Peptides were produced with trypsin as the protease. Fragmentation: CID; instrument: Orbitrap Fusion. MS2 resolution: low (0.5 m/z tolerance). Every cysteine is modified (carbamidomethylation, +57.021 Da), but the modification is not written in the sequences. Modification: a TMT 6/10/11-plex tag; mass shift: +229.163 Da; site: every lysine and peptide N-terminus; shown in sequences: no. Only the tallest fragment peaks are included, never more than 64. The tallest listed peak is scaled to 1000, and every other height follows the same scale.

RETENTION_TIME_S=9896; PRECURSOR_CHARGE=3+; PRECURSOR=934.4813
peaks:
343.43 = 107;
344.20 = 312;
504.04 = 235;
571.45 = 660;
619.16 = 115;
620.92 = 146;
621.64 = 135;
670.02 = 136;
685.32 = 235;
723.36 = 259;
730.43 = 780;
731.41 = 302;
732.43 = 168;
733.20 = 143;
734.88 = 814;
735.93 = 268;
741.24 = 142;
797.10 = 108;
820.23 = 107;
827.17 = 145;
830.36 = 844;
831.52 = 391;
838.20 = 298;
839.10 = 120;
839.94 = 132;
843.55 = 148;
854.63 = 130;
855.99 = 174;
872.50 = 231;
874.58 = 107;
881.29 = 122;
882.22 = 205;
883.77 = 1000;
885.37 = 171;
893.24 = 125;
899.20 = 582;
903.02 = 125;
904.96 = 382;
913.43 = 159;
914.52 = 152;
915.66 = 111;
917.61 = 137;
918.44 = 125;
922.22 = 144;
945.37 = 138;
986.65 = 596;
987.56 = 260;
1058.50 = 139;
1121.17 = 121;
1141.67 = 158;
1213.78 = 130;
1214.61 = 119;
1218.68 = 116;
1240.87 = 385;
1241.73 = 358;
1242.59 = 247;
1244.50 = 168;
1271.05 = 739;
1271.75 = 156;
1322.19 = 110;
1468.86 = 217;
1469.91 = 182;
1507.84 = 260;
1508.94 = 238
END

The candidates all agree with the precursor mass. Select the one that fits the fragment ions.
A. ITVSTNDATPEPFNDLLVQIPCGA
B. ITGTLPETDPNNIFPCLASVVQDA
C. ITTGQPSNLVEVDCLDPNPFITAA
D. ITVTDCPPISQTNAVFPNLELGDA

Option: C; peptide: ITTGQPSNLVEVDCLDPNPFITAA. The b and y ion matches total 2 for A, 1 for B, 13 for C and 3 for D.

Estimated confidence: near certain
Assigned peaks: {"830.36": "y8", "734.88": "b12 2+", "730.43": "b5", "1271.05": "b21 2+", "571.45": "b9 2+", "986.65": "b16 2+", "831.52": "y8 M+1", "1240.87": "b10", "1241.73": "b10 M+1", "731.41": "b5 M+1", "872.50": "b14 2+", "1468.86": "b12", "1469.91": "b12 M+1", "1141.67": "b9", "1058.50": "y10", "945.37": "y9", "1218.68": "y11", "619.16": "y6", "343.43": "b1"}